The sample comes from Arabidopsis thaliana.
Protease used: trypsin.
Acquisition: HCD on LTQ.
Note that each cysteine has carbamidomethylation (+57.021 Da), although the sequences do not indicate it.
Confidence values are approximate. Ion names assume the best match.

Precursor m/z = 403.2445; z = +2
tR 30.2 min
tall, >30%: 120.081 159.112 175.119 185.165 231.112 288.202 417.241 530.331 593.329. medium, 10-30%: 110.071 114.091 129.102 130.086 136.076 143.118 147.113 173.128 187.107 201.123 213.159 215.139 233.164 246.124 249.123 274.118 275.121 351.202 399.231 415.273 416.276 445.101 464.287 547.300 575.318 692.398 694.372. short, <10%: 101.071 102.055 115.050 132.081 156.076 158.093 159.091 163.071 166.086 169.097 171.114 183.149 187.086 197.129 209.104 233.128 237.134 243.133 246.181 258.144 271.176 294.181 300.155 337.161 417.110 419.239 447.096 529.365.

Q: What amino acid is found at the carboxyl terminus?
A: It is lysine (K).

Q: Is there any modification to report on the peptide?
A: None to report.

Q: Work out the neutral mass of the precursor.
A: Applying (m/z − 1.00728) × 2 yields 804.474 Da.

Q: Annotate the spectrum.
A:
147.113 → y1
294.181 → y2
351.202 → y3
464.287 → y4
593.329 → y5
692.398 → y6
213.159 → b2
129.102 → y1-H2O
130.086 → y1-NH3
575.318 → y5-H2O
185.165 → a2
300.155 → internal ELG
102.055 → E immonium
120.081 → F immonium

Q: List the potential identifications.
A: LVELGFK
Estimated confidence: 99%